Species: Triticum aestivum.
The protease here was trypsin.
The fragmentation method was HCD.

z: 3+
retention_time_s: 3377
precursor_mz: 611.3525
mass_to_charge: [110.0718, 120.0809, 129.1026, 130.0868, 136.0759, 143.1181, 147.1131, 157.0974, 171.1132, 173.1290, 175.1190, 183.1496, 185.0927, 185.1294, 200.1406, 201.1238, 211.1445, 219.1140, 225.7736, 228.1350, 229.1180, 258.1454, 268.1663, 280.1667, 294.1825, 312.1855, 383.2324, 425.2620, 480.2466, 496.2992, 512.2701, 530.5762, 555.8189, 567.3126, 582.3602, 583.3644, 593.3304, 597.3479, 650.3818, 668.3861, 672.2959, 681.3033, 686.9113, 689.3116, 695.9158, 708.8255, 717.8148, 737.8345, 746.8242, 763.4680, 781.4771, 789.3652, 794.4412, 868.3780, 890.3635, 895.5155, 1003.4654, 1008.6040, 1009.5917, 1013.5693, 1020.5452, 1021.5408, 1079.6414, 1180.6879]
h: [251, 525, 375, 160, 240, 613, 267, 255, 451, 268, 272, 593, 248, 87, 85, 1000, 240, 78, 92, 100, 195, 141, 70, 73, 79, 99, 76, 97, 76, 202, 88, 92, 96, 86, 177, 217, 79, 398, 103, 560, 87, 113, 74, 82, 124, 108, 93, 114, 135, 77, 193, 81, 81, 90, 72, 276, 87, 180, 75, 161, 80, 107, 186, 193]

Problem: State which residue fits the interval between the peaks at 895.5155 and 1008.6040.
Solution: Difference 113.0885, in line with leucine or isoleucine (L/I) (residue mass 113.0841).

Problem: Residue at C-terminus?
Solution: R, that is, arginine.

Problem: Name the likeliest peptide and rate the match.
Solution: GLSPSPLTALNIATALHR (prob. 99%)

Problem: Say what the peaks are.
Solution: 143.1181 a2+, 668.3861 y6+, 171.1132 b2+, 597.3479 y5+, 895.5155 y8+, 175.1190 y1+, 110.0718 immonium H, 496.2992 y4+, 1180.6879 y11+, 781.4771 y7+, 1079.6414 y10+, 1008.6040 y9+, 258.1454 b3+, 695.9158 y13++, 650.3818 y6-H2O+, 425.2620 y3+, 567.3126 int PSPLTA, 763.4680 y7-H2O+, 383.2324 int PLTA, 686.9113 y13-H2O++

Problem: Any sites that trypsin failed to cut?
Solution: No site was missed.

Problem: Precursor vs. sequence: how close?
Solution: Expected m/z 611.3511; deviation +2.2 ppm.

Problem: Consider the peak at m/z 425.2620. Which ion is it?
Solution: That peak, m/z 425.2620, is y3+: the last 3 residues (LHR), charge 1+.